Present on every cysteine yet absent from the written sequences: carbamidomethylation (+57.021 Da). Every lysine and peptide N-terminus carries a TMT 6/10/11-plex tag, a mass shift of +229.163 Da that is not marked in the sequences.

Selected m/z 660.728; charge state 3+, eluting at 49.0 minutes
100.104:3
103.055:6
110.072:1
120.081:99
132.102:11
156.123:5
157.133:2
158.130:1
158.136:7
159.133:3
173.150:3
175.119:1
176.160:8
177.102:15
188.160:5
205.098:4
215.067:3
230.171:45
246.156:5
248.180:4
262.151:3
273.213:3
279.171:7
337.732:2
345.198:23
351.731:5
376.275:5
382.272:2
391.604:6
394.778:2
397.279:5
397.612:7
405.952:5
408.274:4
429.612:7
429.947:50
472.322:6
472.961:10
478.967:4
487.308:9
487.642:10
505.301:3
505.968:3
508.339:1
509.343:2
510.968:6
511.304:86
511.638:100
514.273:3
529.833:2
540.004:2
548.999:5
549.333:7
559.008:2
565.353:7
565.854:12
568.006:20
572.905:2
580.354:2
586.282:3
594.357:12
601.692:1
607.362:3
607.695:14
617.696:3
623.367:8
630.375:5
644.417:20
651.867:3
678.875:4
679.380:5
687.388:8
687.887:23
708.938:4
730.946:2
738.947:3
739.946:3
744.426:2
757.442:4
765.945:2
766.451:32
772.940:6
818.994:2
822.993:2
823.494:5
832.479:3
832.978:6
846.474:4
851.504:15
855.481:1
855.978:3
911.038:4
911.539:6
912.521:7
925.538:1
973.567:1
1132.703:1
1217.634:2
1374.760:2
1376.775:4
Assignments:
- imm(F), 120.081
- y1, 132.102
- intact tag, 230.171
- y2, 279.171
- b1, 345.198
- b2²⁺, 351.731
- b3²⁺, 408.274
- b5²⁺, 644.417
- b6²⁺, 708.938
- b7-H2O²⁺, 757.442
- b7²⁺, 766.451
- b8²⁺, 822.993
- b9²⁺, 851.504
Candidates, best first:
1) DKLKDEDLGFL | 0.99
Modifications: only the fixed ones | Calculated mass: 1979.1548 Da | Share of listed intensity explained: 30% | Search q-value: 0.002 | Order taken from the database: K4-D5

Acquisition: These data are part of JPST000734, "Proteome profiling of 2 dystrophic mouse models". Species of origin: Mus musculus. Enzymatic digestion was performed using trypsin. Spectra were acquired by HCD fragmentation; the instrument was Q Exactive.